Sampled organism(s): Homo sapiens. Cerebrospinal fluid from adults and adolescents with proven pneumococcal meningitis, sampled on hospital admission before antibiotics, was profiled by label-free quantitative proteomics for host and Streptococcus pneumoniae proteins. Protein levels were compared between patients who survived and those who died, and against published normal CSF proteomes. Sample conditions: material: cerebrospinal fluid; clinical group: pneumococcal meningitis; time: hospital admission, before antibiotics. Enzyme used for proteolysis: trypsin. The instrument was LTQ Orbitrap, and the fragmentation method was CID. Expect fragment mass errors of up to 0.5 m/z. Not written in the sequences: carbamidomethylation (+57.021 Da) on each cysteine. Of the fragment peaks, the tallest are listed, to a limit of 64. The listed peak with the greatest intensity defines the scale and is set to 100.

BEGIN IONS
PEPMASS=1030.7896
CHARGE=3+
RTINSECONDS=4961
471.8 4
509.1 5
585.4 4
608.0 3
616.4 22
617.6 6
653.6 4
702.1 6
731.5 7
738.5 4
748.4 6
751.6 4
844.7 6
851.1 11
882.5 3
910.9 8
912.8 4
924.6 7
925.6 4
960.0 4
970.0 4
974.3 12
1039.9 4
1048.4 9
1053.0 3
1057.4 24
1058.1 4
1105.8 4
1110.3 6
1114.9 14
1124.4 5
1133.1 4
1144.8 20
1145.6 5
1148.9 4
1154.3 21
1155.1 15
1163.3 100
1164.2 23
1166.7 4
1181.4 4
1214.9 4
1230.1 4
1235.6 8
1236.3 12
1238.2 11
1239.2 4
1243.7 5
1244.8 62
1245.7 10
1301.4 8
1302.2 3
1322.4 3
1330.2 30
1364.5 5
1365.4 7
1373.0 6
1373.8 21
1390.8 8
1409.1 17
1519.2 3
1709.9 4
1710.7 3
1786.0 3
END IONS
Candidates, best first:
1) GGCASGLYPDAFAPVAQFVNWIDSIIQR plus a calcium ion in place of two protons (+37.947 Da), site not determined - high, 90%
What each peak is:
* 1163.3 = y(20)++
* 1244.8 = y(21)++
* 616.4 = y(5)
* 1154.3 = y(20)-H2O++
* 1144.8 = y(9)
* 1409.1 = y(25)++
* 1114.9 = y(19)++
* 974.3 = b(19)++
* 851.1 = b(17)++
* 1238.2 = b(23)++
* 1390.8 = y(11)
* 1301.4 = y(22)++
* 924.6 = b(18)++
* 731.5 = y(6)
* 844.7 = y(7)
* 702.1 = b(14)++
* 748.4 = b(8)-H2O
* 617.6 = y(5) 13C
* 1145.6 = y(9) 13C
* 1243.7 = y(10)
* 751.6 = b(15)++
* 585.4 = b(7)-H2O
* 1786.0 = y(15)